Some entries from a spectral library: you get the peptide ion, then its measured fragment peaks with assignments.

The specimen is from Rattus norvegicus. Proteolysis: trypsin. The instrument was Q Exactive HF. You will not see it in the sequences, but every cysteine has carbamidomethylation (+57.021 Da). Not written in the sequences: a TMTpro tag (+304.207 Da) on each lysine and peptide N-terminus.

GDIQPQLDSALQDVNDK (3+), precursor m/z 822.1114
110.071 3
115.086 8
120.081 2
136.076 3
175.119 1
198.124 3 internal QP-CO
226.118 19 internal QP
230.170 4
242.150 3 internal IQ
244.093 3 internal QD
256.093 2
298.140 2
305.214 5 tag ion
323.225 5
339.202 4 internal IQP
357.176 3 internal DIQ
388.288 4
404.281 1
437.203 2
451.320 14 y1
454.229 13 internal DIQP
477.262 13 b2
506.224 2
523.251 5
541.261 3 internal PQLDS
562.352 2 a3
566.346 8 y2
590.346 15 b3
594.288 3
607.373 3
663.363 2 y3-NH3
676.384 1
679.387 1
680.390 20 y3
690.411 6 a4
717.403 7
718.405 100 b4
727.391 2
747.431 3
779.458 10 y4
804.423 2
805.426 6
832.483 2
894.485 16 y5
915.521 2 a6
918.510 3
943.516 16 b6
968.468 2
1004.532 3 y6-H2O
1005.518 5 y6-NH3
1022.543 10 y6
1045.566 3
1056.601 8 b7
1132.599 2
1135.629 5 y7
1171.627 5 b8
1206.664 2 y8
1240.645 2 b9-H2O
1257.655 1
1258.662 3 b9
1311.682 3 b10-H2O
1329.696 4 b10
1408.726 1 y10
1481.707 2
ID confidence: 99%

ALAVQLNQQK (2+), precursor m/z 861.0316
110.071 2
138.055 2
230.170 11
232.177 3
233.180 4
305.214 10 tag ion
323.225 4
348.257 6 a1
376.251 23 b1
388.288 5
451.320 20 y1
461.341 3 a2
489.336 21 b2
532.378 3 a3
560.373 33 b3
562.352 3 y2-NH3
579.379 12 y2
631.446 3 a4
659.441 29 b4
676.468 2
689.428 2 y3-H2O
690.411 5 y3-NH3
707.437 10 y3
759.506 3 a5
787.500 28 b5
804.454 4 y4-NH3
821.480 21 y4
829.418 2
852.026 2 precursor-H2O^2+
872.589 2 a6
900.584 16 b6
917.537 2 y5-NH3
934.564 16 y5
1014.627 10 b7
1031.653 3
1044.613 2
1045.596 7 y6-NH3
1062.623 18 y6
1072.593 2
1142.685 9 b8
1144.666 2 y7-NH3
1161.691 11 y7
1215.702 2 y8-NH3
1232.729 11 y8
1270.745 6 b9
1288.538 2
1288.755 2
1335.772 2
1345.813 9 y9
1416.851 4
1488.887 3
1491.895 5
1530.893 2
1542.896 8
1547.912 15
1559.703 7
1559.918 39
1563.716 2
1564.936 66
1565.724 4
1675.038 2
1704.030 16
1720.833 11
1721.055 100 precursor
ID confidence: 99%

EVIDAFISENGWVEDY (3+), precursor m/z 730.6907
119.049 2
120.081 57 F immonium
136.076 28 Y immonium
159.092 28 W immonium
165.054 19
172.071 3 internal NG
181.061 2
182.081 42 y1
199.071 4 internal SE-H2O
201.123 5 internal IS
216.065 3
217.082 6 internal SE
227.066 5 internal ED-H2O
229.118 9 internal ID
237.087 4
244.108 6 internal GW
245.077 5 internal ED
251.102 9
258.160 3
262.071 5
279.097 4 y2-H2O
297.108 20 y2
301.114 2 internal ENG
330.181 2
331.125 2 internal SEN
344.145 3 internal VED
358.152 7 internal NGW
370.135 2
388.146 8 internal SENG
408.140 3 y3-H2O
424.162 3
434.256 14 b1
442.171 3
451.320 3
501.232 2
505.330 3 a2
529.203 6
533.325 30 b2
546.230 5
556.214 2
557.198 2
574.224 3
616.349 2
646.409 20 b3
662.415 2
673.293 2
760.433 4
761.436 73 b4
804.478 4 a5
831.470 6
832.473 100 b5
951.546 12 a6
961.530 2 b6-H2O
978.539 3
979.541 76 b6
1092.626 24 b7
1161.647 5 b8-H2O
1179.658 7 b8
1290.689 2 b9-H2O
1308.700 3 b9
1422.743 2 b10
1461.749 4 b11-H2O
1479.764 26 b11
1619.828 4
ID confidence: 99%

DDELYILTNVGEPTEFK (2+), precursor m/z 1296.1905
138.055 7
168.065 2
204.087 5
230.170 10
232.177 2
233.180 4
274.092 3
305.214 6 tag ion
388.288 3
420.242 12 b1
451.320 27 y1
535.268 22 b2
598.388 27 y2
636.316 5 a3
664.311 30 b3
709.420 2 y3-H2O
727.432 13 y3
749.400 11 a4
765.397 2
777.395 52 b4
828.479 4 y4
907.521 6 y5-H2O
912.463 16 a5
922.446 2 b5-H2O
925.531 100 y5
939.457 2
940.458 94 b5
1025.547 8 a6
1035.532 2 b6-H2O
1036.564 4 y6-H2O
1053.543 77 b6
1055.564 4
1093.588 4 y7-H2O
1111.596 48 y7
1138.630 2 a7
1166.627 38 b7
1210.664 16 y8
1220.653 2
1223.667 2
1249.665 10 b8-H2O
1267.676 14 b8
1307.683 3 y9-NH3
1324.707 15 y9
1335.698 2
1353.724 3 a9
1363.707 7 b9-H2O
1381.717 18 b9
1407.743 3 y10-H2O
1425.755 19 y10
1452.792 2 a10
1480.785 16 b10
1520.815 4 y11-H2O
1537.809 2 b11
1538.836 20 y11
1638.855 2 a12
1649.829 2 b12-NH3
1651.925 6 y12
1666.850 11 b12
1814.992 3 y13
2434.246 2
2436.250 2
2548.183 4
2574.373 9
2591.390 31 precursor
ID confidence: 99%

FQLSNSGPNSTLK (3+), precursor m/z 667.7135
110.071 13
115.086 3
120.081 4 F immonium
155.081 4 internal GP
156.077 3
167.081 7
175.119 3
184.072 4 internal SN-H2O
184.108 7 internal PN-CO
202.082 8 internal SN
212.103 26 internal PN
224.103 4
230.170 11
233.180 5
269.124 6 internal GPN
271.103 3
281.125 7 internal PNS-H2O
299.135 8 internal PNS
305.214 13 tag ion
311.135 4
323.225 9
338.145 3
355.161 3
356.155 4 internal NSGP
382.172 4
388.288 6
424.288 6 a1
451.320 100 y1
452.282 34 b1
469.309 6
539.314 3
552.346 9 a2
564.404 76 y2
580.341 83 b2
647.440 4 y3-H2O
665.454 39 y3
676.398 4 b3-NH3
693.425 58 b3
716.463 16
733.407 3
734.472 6 y4-H2O
752.484 35 y4
762.446 16 b4-H2O
780.457 42 b4
797.483 4
849.499 8 y5-NH3
866.524 16 y5
876.490 11 b5-H2O
894.499 35 b5
910.530 3
946.556 10 y6-NH3
953.537 9 a6
963.517 15 b6-H2O
963.579 14 y6
981.532 30 b6
993.534 4
1003.577 3 y7-NH3
1010.558 3 a7
1021.529 26 b7-NH3
1038.553 42 b7
1109.614 3
1244.707 4
1334.705 8
2511.364 3
ID confidence: 99%

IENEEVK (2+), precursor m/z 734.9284
110.071 16
155.081 5
175.119 6
212.103 4
230.170 29
232.177 7
233.180 12
241.082 3
244.093 3
303.177 5
305.214 35 tag ion
323.225 15
388.288 18
390.304 15 a1
418.298 27 b1
420.241 6
451.320 39 y1
477.263 5
536.301 5
546.284 10
547.341 12 b2
550.388 15 y2
564.295 31
649.384 4
661.383 10 b3
663.366 4
677.379 12
679.430 11 y3
715.442 5
725.922 5 precursor-H2O^2+
726.415 6 precursor-NH3^2+
784.519 3
790.423 15 b4
792.405 28
808.474 6 y4
830.468 8
861.423 7
879.438 12
891.477 5 a5
895.435 3
919.468 35 b5
922.516 12 y5
990.543 4 a6
1018.536 24 b6
1033.549 3 y6-H2O
1051.558 18 y6
1164.642 10
1236.681 5
1239.688 9
1244.611 4
1248.624 9
1278.689 4
1290.691 13
1293.709 4
1295.710 13
1307.711 100
1311.724 29
1313.731 99
1342.730 4
1404.747 10
1466.819 4
1594.872 4
2040.972 6
2044.980 12
ID confidence: 99%